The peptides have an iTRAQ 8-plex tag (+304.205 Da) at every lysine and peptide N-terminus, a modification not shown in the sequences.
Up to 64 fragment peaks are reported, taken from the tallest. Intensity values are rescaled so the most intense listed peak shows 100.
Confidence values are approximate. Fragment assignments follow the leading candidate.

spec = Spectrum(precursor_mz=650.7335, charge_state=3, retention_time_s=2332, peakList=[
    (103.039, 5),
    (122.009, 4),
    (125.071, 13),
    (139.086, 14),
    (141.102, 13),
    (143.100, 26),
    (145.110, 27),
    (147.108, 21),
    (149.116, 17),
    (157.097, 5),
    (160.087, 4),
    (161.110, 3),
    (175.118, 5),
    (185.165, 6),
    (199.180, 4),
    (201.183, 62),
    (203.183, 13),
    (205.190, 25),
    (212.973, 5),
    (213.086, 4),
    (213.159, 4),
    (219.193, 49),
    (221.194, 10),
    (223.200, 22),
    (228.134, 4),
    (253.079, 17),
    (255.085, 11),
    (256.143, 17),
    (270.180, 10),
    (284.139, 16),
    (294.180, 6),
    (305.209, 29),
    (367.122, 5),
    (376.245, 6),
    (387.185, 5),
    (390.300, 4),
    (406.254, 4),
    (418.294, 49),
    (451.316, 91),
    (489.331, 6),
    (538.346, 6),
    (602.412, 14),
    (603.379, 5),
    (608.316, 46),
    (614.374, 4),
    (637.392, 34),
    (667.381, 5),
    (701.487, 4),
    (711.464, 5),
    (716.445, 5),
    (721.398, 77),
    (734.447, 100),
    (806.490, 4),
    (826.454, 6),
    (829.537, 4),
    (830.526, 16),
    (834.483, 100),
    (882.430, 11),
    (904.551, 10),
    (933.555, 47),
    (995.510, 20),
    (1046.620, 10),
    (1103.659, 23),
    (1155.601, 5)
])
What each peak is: 451.316 is y_1, 637.392 is y_2, 734.447 is y_3, 904.551 is y_5, 406.254 is b_1, 608.316 is b_3, 721.398 is b_4, 834.483 is b_5, 933.555 is b_6, 1103.659 is b_8, 806.490 is a_5, 185.165 is int. IV-CO, 213.159 is int. IV, 256.143 is int. PW-CO, 270.180 is int. VLG, 284.139 is int. PW, 305.209 is cleaved tag
Suggested sequence: TSDLIVLGLPWK [0.99]
PTMs: only the fixed ones
Theoretical neutral mass: 1949.1811 Da
Precursor mass error: -1.2 ppm
Precursor neutral mass: 1949.179 Da

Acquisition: Organism(s): Acanthochromis polyacanthus. Recorded for this sample: material: whole brain; time: juvenile, 5 weeks old; extract: protein, tryptic peptides, SCX fractionated; mixed channels: control and elevated CO2 (short-term, long-term, inter-generational) for sensitive and tolerant parental phenotypes. Digestion: trypsin. Note that the instrument was Q Exactive HF.